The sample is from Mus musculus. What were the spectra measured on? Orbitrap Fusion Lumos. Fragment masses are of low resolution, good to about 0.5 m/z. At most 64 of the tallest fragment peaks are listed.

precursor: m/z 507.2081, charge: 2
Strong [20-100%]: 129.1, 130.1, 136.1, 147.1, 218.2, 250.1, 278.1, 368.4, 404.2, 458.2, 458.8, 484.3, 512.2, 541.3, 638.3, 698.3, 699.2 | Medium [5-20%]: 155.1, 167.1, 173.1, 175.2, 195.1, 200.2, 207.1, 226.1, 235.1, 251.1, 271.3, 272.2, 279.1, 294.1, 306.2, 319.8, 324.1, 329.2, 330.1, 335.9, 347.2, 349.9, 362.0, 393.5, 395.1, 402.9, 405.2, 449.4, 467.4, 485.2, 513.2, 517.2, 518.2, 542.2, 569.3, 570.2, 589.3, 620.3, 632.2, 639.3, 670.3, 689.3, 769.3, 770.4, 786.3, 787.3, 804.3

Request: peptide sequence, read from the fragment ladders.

The neutral mass is 1012.402 Da for the 2+ precursor at m/z 507.2081.

We read the y series from the C-terminus, starting from water plus a proton (19.018):
y1 147.1: +128.1 = K/Q
y2 218.2: +71.1 = A
y3 347.2: +129.0 = E
y4 404.2: +57.0 = G
y5 541.3: +137.1 = H
y6 638.3: +97.0 = P
From the final y ion to the whole peptide (MH+): 375.1 = a gap (residues unknown)

Partial sequence: [375.1]PHGEA(K/Q).

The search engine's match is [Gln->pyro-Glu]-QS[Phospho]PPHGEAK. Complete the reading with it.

- [Gln->pyro-Glu]-QS[Phospho]P: calculated 375.083, observed 375.1
The whole peptide comes to 1012.402 Da, against 1012.402 measured.

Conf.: very high
Peak identities: y1-H2O (129.1), y1 (147.1), y2-H2O (200.2), y2 (218.2), y5^2 (271.3), b3-H3PO4 (278.1), y6^2 (319.8), y3-H2O (329.2), y3-NH3 (330.1), y3 (347.2), y7^2 (368.4), y4 (404.2), y4+i (405.2), p-H3PO4^2 (458.2), b5-H3PO4 (512.2), b5-H3PO4+i (513.2), y5 (541.3), y5+i (542.2), b6-H3PO4 (569.3), b6-H3PO4+i (570.2), y6-H2O (620.3), y6 (638.3), y6+i (639.3), b7-H3PO4 (698.3), b7-H3PO4+i (699.2), b8-H3PO4 (769.3), b8-H3PO4+i (770.4), y8-H3PO4 (804.3)